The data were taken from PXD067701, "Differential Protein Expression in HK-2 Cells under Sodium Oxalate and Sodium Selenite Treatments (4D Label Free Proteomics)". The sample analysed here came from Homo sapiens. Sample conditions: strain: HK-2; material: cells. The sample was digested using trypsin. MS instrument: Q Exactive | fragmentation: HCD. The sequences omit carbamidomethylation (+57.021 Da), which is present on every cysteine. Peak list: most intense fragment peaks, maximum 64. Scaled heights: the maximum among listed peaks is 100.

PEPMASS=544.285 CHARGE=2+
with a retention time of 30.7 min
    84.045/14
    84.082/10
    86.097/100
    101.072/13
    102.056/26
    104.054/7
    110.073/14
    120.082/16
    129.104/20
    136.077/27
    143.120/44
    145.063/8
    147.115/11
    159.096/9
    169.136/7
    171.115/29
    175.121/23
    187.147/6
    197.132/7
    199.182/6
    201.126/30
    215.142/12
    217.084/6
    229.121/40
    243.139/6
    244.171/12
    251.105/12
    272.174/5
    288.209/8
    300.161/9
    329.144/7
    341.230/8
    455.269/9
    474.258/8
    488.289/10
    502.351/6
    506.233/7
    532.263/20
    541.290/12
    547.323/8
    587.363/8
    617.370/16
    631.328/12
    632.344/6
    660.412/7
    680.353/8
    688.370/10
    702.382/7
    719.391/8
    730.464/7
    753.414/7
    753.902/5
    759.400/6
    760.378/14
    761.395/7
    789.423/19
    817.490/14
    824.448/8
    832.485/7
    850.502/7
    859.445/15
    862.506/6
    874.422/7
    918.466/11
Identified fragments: 175.12 = y1, 532.26 = y4, 631.33 = y5, 760.38 = y6, 859.45 = y7, 229.12 = b2, 201.13 = a2, 84.05 = Imm-E-H2O, 102.06 = Imm-E, 104.05 = Imm-M
Potential peptides: {"VEVEVPMER": "high"}
Calculated monoisotopic mass: 1086.5379 Da | Source protein: DNA-dependent protein kinase catalytic subunit (PRKDC, P78527) | Protein positions: 1992-2000 | Organism: Homo sapiens | Peptide ends: one end was not made by the enzyme | Order not fixed by the main ion series: V1-E2, P6-E8